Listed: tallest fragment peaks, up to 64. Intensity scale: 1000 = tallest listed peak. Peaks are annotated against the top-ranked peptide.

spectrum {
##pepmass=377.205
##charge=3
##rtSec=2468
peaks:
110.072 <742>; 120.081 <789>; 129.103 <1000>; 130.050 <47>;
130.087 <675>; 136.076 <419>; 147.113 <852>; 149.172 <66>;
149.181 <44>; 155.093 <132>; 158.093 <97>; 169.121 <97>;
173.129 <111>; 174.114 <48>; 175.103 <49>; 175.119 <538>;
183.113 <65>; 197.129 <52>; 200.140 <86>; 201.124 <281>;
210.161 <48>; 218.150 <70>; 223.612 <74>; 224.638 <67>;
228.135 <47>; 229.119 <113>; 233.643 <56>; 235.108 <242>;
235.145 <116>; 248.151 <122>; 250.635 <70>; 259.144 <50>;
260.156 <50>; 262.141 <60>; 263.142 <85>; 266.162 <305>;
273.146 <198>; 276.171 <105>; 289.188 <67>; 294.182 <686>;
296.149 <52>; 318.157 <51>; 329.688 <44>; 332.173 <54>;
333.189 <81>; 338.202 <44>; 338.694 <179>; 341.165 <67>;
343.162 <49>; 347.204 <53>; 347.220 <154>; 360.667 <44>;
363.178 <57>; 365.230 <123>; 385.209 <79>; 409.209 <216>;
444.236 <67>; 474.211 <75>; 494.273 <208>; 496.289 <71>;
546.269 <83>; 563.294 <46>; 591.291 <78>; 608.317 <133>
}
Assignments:
129.103,y1-H2O
147.113,y1
120.081,imm(F)
110.072,imm(H)
294.182,y2
130.087,y1-NH3
266.162,b2
201.124,internal-VE-CO
409.209,y3
494.273,b4
347.220,b3-H2O
608.317,b5
365.230,b3
248.151,b2-H2O
229.119,internal-VE
276.171,y2-H2O
200.140,internal-NI-CO
591.291,b5-NH3
296.149,b5-NH3 2+
343.162,internal-VEN
174.114,b3-H2O 2+
228.135,internal-NI
Putative peptide: HKVENIDFK, 99%
Modifications: none | Calculated monoisotopic mass: 1128.5928 Da | Cleavages seen: 7 of 8 | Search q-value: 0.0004 | Species: Fusobacterium nucleatum | Observed mass: 1128.593 Da | Order not fixed by the main ion series: H1-K2

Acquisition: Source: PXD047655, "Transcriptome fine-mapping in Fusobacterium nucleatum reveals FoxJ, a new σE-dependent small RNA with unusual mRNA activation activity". Derived from Fusobacterium nucleatum subsp. nucleatum ATCC 23726. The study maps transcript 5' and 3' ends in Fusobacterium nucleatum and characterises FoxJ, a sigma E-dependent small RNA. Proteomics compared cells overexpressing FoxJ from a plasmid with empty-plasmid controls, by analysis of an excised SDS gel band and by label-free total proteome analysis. Sample conditions: strain: ATCC 23726; material: cells; genome: NZ_CP028109.1. The digesting enzyme was trypsin. Fragmentation: HCD; instrument: Orbitrap Fusion.